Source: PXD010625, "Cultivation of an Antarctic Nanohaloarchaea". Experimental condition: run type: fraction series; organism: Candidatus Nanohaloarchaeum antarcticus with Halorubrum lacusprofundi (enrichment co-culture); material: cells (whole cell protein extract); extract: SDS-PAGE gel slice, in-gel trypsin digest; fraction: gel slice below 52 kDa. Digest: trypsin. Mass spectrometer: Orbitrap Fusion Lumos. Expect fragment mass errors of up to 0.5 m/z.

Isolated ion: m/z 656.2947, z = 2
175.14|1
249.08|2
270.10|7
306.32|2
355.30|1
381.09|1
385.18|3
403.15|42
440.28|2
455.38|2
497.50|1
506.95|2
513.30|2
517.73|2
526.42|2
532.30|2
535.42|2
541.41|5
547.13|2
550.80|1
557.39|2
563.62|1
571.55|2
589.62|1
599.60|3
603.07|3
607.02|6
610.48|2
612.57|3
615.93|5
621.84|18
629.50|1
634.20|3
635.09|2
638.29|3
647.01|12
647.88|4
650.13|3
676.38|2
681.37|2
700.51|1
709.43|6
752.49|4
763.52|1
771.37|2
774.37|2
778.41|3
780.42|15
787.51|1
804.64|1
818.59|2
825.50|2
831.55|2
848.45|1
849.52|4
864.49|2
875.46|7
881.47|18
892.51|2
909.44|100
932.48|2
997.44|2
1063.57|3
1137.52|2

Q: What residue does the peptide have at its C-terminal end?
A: Aspartate (D)

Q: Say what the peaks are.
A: 403.15 [y4], 771.37 [y8], 541.41 [b5], 638.29 [b6 +P], 709.43 [b7 +A], 780.42 [b8 +A], 909.44 [b9 +E], 1063.57 [b11 +PG], 385.18 [y4-H2O], 892.51 [b9-NH3], 752.49 [a8], 881.47 [a9], 647.01 [prec-H2O(2+)]

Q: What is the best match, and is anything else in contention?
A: RGPETPAAEPGDD [99%]

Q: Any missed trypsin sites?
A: The enzyme failed to cut after R1, giving a count of 1.

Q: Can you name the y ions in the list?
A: y4 and y8.

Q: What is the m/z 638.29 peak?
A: m/z: 638.29 | Ion: b6 | Description: the first 6 residues (RGPETP), charge 1+

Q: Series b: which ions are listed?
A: b5, b6, b7, b8, b9 and b11.